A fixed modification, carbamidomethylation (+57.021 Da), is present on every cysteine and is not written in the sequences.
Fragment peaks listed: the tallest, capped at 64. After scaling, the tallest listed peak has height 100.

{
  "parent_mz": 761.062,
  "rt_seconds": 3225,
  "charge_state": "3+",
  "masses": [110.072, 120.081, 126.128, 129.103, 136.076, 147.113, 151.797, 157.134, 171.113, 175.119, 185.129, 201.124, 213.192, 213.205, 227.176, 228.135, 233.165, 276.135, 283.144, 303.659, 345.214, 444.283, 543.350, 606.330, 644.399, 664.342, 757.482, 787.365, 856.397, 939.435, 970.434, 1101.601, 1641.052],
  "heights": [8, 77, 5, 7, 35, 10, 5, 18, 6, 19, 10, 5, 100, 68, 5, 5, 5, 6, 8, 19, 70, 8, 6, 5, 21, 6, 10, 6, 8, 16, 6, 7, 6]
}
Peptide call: IAIDHNQM[+15.9949]FQYFITVVPTK (0.99)
Molecular formula: C106H161N25O29S
Share of listed intensity explained: 53%
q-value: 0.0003
Organism: Homo sapiens
Order taken from the database: I1-A2, I3-N6, Q7-M8, F9-F12, P17-T18
Labelled peaks: 147.113 [y_1+ +K] | 345.214 [y_3+ +PT] | 444.283 [y_4+ +V] | 543.350 [y_5+ +V] | 644.399 [y_6+ +T] | 757.482 [y_7+ +I] | 185.129 [b_2+ +IA] | 664.342 [b_6+] | 939.435 [b_8+ +QM[+15.9949]] | 129.103 [y_1-H2O+] | 157.134 [a_2+] | 201.124 [int(TV)] | 276.135 [int(FQ)] | 110.072 [Imm-H] | 120.081 [Imm-F] | 136.076 [Imm-Y]

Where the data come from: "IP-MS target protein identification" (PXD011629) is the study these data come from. Experimental condition: material: SDS-PAGE gel band of immunoprecipitate; treatment: immunoprecipitation with monoclonal antibody; extract: antibody pull-down, in-gel digest. The peptides come from proteins digested with trypsin. Fragmentation technique: HCD.